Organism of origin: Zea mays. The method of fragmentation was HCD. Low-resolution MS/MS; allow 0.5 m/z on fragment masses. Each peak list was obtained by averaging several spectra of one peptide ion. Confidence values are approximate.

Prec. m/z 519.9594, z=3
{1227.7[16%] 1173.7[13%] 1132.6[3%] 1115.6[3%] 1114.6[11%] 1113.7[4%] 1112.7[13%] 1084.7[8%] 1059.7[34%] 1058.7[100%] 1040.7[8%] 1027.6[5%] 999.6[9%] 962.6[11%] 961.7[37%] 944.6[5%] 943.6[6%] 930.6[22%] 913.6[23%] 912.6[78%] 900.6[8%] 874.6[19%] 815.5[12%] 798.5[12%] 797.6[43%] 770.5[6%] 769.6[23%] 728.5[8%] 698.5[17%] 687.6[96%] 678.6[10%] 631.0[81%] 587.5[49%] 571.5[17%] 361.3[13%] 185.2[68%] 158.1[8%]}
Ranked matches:
* ALLSDPSFRPLVDK, almost certain, 99%
Modified residues: none
Formula: C71H116N18O21
Share of listed intensity explained: 63%
Backbone bonds with an ion: 9 of 13
Stretches of unproven order: A1-L2, F8-R9, V12-K14
Fragment assignments:
| m/z | ion |
|---|---|
| 361.3 | y(3) |
| 571.5 | y(5) |
| 874.6 | y(7) |
| 961.7 | y(8) |
| 1058.7 | y(9) |
| 1173.7 | y(10) |
| 587.5 | y(10)²⁺ |
| 631.0 | y(11)²⁺ |
| 687.6 | y(12)²⁺ |
| 185.2 | b(2) |
| 1084.7 | b(10) |
| 943.6 | y(8)-H2O |
| 1040.7 | y(9)-H2O |
| 678.6 | y(12)-H2O²⁺ |
| 962.6 | y(8) iso1 |
| 1059.7 | y(9) iso1 |